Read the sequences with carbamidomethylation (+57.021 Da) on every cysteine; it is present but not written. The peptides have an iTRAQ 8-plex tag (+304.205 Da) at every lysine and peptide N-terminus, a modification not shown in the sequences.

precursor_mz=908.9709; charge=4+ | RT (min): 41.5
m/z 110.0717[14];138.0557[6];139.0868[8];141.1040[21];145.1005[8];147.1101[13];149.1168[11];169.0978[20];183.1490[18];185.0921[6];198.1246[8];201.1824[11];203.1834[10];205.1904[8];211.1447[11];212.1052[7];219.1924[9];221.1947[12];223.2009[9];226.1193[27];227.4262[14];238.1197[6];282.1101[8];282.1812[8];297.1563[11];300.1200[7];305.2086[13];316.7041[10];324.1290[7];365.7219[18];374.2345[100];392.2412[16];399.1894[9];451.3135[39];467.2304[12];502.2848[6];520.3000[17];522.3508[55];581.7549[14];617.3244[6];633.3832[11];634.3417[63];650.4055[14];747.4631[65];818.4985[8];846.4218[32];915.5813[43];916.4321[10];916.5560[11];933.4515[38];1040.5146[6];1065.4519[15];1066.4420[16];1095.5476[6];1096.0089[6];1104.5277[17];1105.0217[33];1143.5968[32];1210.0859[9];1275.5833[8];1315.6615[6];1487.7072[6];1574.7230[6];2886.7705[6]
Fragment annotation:
451.3135 y1 +K
522.3508 y2 +A
650.4055 y3 +Q
747.4631 y4 +P
374.2345 y4^2
818.4985 y5 +A
392.2412 b1 +S
520.3000 b2 +Q
634.3417 b3 +N
846.4218 b5 +PD
933.4515 b6 +S
1143.5968 b8 +PL
1104.5277 b18^2
633.3832 y3-NH3
365.7219 y4-NH3^2
1095.5476 y19-NH3^2
502.2848 b2-H2O
916.4321 b6-NH3
1096.0089 b18-NH3^2
169.0978 int AP
183.1490 int PL-CO
185.0921 int SP
198.1246 int PQ-CO
211.1447 int PL
226.1193 int PQ
282.1812 int PLA
297.1563 int APQ
324.1290 int HGE
110.0717 immonium H
305.2086 cleaved tag
1105.0217 b18^2 M+1
ID: SQNPDSPLPSVDEVDHGEPLAASAPAPQAK, high, 90%
Mods: only the fixed ones
Chemical formula: C143[13C]14H250N42[15N]2O54
Calculated monoisotopic mass: 3631.8579 Da
Matched intensity: 68%
Order not shown by the fragments: P4-D5, P7-L8, P9-E18, P19-P25

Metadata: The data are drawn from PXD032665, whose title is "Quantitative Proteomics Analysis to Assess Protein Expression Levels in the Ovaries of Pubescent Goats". The sample was taken from Capra hircus. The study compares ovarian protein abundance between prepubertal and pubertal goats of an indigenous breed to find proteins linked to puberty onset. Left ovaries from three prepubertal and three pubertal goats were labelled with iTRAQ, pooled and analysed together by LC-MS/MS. Recorded for this sample: strain: Anhui white goat; material: ovary; itraq mix: prepubertal and pubertal ovaries. Proteolysis was carried out with trypsin. Note that the instrument was Q Exactive HF.